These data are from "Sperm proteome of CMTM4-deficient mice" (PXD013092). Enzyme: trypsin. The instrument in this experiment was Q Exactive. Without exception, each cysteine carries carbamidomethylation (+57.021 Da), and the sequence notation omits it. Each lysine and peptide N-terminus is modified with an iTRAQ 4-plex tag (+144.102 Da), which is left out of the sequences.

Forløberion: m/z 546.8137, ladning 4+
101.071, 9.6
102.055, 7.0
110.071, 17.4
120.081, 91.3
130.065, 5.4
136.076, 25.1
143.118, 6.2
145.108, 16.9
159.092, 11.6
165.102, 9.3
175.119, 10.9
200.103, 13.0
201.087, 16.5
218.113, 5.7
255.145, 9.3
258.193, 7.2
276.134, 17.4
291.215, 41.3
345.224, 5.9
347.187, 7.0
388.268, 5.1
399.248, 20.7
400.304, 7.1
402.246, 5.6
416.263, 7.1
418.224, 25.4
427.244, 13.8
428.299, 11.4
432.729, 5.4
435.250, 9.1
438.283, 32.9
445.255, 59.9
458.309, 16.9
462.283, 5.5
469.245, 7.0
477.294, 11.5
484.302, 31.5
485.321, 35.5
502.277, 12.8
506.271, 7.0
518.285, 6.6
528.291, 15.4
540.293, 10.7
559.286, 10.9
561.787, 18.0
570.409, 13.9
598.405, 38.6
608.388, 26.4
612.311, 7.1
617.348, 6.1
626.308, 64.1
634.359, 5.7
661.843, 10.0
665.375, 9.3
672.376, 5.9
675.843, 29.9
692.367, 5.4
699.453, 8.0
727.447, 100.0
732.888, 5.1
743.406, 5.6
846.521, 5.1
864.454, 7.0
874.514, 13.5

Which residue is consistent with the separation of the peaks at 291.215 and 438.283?
The gap equals 147.068 and corresponds to phenylalanine (F), which has a residue mass of 147.068.

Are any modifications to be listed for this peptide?
No modification to report.

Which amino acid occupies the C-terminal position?
Lysine, K.

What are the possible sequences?
VEADLAGHGQEVLIGLFK
Probability correct: 99%

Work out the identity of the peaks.
  101.071 imm(Q)
  102.055 imm(E)
  110.071 imm(H)
  120.081 imm(F)
  145.108 cleaved tag
  291.215 y1
  345.224 a2
  416.263 a3
  438.283 y2
  469.245 b8²⁺
  559.286 b4
  561.787 b10²⁺
  608.388 y4
  626.308 b11²⁺
  675.843 b12²⁺
  743.406 b6

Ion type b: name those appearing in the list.
b4, b6, b8, b10, b11 and b12.

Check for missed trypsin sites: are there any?
Count: 0.

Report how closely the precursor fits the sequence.
The mass error is +2.9 ppm, as the calculated m/z is 546.8121.

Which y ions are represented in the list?
y1, y2 and y4.